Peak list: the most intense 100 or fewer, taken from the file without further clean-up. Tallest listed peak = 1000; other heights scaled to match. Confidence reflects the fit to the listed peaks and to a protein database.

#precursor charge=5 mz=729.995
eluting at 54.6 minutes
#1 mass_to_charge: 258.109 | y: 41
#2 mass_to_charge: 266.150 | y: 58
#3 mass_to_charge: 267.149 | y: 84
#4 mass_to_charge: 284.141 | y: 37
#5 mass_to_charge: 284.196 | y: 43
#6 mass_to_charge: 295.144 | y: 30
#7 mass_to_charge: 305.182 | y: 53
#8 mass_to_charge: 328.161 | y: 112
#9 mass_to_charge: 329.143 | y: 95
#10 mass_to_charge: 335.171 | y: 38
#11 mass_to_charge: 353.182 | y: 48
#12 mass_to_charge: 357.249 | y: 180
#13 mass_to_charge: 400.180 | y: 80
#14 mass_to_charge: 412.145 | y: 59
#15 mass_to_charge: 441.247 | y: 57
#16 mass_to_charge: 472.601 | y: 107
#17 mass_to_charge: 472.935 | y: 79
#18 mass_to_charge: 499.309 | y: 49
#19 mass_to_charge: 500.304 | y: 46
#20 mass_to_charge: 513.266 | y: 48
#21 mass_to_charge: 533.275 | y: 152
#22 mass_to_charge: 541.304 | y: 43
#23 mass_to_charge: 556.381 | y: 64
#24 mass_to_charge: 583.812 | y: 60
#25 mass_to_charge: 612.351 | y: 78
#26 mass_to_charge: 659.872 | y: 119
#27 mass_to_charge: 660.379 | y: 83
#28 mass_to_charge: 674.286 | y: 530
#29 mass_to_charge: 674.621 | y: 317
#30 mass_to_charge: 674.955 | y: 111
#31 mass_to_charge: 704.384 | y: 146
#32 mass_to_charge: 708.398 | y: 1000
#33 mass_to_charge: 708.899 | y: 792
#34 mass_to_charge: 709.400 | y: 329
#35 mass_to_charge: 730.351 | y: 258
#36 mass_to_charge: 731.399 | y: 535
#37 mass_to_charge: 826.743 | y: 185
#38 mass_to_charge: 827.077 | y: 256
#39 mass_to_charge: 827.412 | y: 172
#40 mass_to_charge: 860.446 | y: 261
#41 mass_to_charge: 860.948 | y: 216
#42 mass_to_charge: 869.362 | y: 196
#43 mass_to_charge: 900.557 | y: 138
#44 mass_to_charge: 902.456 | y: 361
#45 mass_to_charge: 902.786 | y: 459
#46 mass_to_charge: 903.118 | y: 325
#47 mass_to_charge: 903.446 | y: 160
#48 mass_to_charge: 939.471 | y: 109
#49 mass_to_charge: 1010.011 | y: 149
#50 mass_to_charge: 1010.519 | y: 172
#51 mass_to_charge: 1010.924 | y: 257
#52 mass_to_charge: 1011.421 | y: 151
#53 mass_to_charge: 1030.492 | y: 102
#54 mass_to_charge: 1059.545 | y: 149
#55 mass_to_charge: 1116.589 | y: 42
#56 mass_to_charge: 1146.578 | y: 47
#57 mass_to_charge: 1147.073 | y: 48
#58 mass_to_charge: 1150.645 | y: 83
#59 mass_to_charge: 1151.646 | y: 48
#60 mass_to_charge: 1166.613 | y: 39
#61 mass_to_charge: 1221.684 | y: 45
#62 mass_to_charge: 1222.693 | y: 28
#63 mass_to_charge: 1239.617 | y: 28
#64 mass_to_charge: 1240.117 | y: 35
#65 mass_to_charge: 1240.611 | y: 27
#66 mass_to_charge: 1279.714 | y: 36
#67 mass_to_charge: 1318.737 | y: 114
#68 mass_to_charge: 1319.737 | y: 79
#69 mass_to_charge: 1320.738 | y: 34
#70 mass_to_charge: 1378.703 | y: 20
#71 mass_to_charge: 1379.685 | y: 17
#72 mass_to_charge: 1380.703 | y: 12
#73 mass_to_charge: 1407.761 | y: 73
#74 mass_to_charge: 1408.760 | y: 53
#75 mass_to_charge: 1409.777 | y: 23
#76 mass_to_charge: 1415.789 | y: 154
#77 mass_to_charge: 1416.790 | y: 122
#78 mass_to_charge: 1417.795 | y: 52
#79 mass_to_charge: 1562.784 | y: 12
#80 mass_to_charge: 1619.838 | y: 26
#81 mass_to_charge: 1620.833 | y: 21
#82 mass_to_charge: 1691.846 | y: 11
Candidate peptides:
  VLAQEAPDPREKENTPTILQPPASYSGTVAKPLK: highly likely, 90%
Molecular formula: C162H265N43O52 | Calculated mass: 3644.9414 Da | Intensity explained: 36% | Cleavages seen: 8 of 33 | From protein: Kinesin-like protein KIF22 (Kif22, Q3V300) | Residues: 491-524 | Observed mass: 3644.939 Da | Order not fixed by the main ion series: V1-A3, Q4-Q20, S24-Y25, S26-V29, A30-K31, P32-K34
Labelled peaks:
266.150: PPA internal
284.196: b3
329.143: AQE internal
353.182: PPAS internal
357.249: y3
400.180: AQEA internal
472.601: y14(3+)
472.935: y14(3+) iso1
556.381: y5
659.872: y13(2+)
660.379: y13(2+) iso1
708.398: y14(2+)
708.899: y14(2+) iso1
709.400: y14(2+) iso2
900.557: y9
1150.645: y11
1151.646: y11 iso1
1221.684: y12
1222.693: y12 iso1
1318.737: y13
1319.737: y13 iso1
1320.738: y13 iso2
1415.789: y14
1416.790: y14 iso1
1417.795: y14 iso2
Probably mixed in: NVNLWDKNSQGGPAPREPNLPTPMTGK (4+, m/z 730.37): y3 305.182, b3 328.161, b4 441.247, y5 533.275

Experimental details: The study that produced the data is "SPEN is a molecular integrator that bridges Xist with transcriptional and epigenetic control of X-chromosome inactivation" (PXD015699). Species of origin: Mus musculus. Experimental condition: material: nuclear extract; extract: GFP-trap immunoprecipitate. The digest was prepared with trypsin. The instrument was Q Exactive HF-X, and the fragmentation method was HCD.